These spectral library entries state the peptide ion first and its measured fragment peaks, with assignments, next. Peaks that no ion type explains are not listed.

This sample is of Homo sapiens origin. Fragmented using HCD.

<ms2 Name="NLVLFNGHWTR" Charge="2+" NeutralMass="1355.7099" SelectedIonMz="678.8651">
<MZ>1030.527 200.141 327.205 917.443 228.136 770.374 1129.598 656.331 185.166 462.248 532.282 310.177 276.169 175.120 309.192 599.308 213.161 1013.495 900.415 753.344</MZ>
<ab>100 98 79 77 57 52 43 31 16 14 14 13 13 12 11 11 10 10 10 10</ab>
<ion>"y8" "a2" "b3" "y7" "b2" "y6" "y9" "y5" "internal LV-CO" "y3" "b9-H2O++" "b3-NH3" "y2" "y1" "b3-H2O" "y4" "internal LV" "y8-NH3" "y7-NH3" "y6-NH3"</ion>
</ms2>
Estimated confidence: almost certain, 99%

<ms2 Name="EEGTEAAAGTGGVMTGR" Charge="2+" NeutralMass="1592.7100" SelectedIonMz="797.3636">
<MZ>906.446 835.409 977.483 1048.520 677.340 1177.562 399.151 778.387 599.231 528.192 670.267 241.082 464.228 231.098 259.092 102.055 1335.634 175.119 159.076 333.189 131.082</MZ>
<ab>100 96 88 62 30 27 25 19 19 16 16 14 14 12 11 11 10 9 9 9 9</ab>
<ion>"y10" "y9" "y11" "y12" "y7" "y13" "b4-H2O" "y8" "b6-H2O" "b5-H2O" "b7-H2O" "b2-H2O" "y4" "a2" "b2" "a1" "y15" "y1" "internal GT" "y3" "internal GT-CO"</ion>
</ms2>
Estimated confidence: almost certain, 99%